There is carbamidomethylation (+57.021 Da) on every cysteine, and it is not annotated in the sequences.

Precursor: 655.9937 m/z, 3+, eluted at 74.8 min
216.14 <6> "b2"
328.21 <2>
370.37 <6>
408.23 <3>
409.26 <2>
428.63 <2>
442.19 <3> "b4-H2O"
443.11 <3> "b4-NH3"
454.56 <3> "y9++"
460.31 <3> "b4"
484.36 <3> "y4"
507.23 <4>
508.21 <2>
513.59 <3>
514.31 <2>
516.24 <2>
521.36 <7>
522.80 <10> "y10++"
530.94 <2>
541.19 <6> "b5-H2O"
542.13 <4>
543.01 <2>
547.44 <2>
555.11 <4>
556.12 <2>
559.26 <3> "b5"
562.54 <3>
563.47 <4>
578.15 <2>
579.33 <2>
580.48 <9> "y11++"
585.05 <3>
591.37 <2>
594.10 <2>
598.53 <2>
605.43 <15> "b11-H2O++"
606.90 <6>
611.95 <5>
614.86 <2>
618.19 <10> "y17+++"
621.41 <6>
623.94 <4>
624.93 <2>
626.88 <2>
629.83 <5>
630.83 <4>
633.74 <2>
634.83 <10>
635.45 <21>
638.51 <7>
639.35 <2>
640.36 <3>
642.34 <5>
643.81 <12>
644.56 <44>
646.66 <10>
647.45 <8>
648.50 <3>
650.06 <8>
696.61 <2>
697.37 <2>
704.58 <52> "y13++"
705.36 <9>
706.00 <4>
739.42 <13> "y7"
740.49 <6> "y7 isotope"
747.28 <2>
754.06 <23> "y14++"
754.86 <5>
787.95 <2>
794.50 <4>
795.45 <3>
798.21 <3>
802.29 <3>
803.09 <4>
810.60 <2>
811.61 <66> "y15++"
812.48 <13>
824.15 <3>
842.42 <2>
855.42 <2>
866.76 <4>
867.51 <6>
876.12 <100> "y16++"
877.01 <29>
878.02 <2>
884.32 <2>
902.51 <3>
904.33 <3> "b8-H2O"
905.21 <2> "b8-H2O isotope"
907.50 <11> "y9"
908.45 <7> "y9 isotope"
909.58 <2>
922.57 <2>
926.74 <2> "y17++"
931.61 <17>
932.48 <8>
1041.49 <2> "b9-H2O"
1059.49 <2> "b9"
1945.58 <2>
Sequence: NTEDVTFDHPAPSAPLVR
Match confidence: almost certain
Other candidates: none close
PTMs: none; Elemental formula: C86H132N24O29; Monoisotopic mass: 1964.9592 Da; Error: +0.0 ppm; Intensity explained: 49%; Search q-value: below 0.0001; Stretches of unproven order: T6-F7, P10-A11, P12-A14, P15-R18

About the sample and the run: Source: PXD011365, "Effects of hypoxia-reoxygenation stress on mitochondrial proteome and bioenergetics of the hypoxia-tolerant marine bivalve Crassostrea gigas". Material from Magallana gigas was analysed. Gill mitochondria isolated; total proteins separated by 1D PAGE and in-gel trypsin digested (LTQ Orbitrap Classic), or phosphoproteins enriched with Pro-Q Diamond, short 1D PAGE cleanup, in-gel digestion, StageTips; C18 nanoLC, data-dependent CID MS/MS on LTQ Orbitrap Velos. Conditions of this sample: material: gill mitochondria; extract: phosphoprotein-enriched mitochondrial proteins. The enzyme used for digestion was trypsin. These are CID spectra. The fragment scans are low resolution (about ±0.5 m/z).